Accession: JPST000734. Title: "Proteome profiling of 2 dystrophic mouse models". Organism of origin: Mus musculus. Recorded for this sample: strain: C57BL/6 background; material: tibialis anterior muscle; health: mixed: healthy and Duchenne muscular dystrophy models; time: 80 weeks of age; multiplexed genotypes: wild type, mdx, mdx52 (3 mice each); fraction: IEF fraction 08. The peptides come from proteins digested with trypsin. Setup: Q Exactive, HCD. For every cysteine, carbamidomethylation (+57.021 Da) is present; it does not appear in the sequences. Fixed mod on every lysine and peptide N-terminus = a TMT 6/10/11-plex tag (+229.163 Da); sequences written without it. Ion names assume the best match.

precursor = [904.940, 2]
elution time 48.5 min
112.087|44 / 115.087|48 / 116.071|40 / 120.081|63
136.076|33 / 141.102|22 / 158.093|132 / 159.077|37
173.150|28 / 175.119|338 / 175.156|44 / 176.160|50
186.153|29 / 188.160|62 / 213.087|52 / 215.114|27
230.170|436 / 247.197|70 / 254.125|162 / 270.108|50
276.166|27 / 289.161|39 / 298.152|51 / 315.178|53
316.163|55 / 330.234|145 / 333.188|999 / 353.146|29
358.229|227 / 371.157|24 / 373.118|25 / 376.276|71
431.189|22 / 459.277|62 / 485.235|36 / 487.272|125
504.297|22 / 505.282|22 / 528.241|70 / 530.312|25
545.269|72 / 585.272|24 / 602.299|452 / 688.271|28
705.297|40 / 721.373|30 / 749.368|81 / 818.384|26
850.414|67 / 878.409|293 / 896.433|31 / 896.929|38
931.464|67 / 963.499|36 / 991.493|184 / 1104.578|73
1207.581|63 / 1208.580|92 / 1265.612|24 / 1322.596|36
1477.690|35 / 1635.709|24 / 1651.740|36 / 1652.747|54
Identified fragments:
ion	m/z
y_1 +R	175.119
y_2 +T	276.166
y_3 +G	333.188
y_5 +PD	545.269
y_6 +C	705.297
y_7 +L	818.384
y_8 +L	931.464
y_10 +FE	1207.581
y_11 +D	1322.596
b_1 +Q	358.229
b_2 +E	487.272
b_3 +D	602.299
b_4 +F	749.368
b_5 +E	878.409
b_6 +L	991.493
b_7 +L	1104.578
y_1-NH3	158.093
y_3-H2O	315.178
y_3-NH3	316.163
y_4-NH3	431.189
y_5-NH3	528.241
y_6-NH3	688.271
b_3-NH3	585.272
a_1	330.234
a_2	459.277
a_4	721.373
a_5	850.414
a_6	963.499
precursor-NH3^2	896.433
int GT	159.077
int PD	213.087
int PDG	270.108
int PDGT	371.157
int CPD	373.118
R-NH3 immonium	112.087
F immonium	120.081
intact tag	230.170
precursor-NH3^2 isotope	896.929
y_10 isotope	1208.580
Ranking: {"QEDFELLCPDGTR": "99%"}
Share of listed intensity explained: 81%
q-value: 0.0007
Neutral mass: 1807.865 Da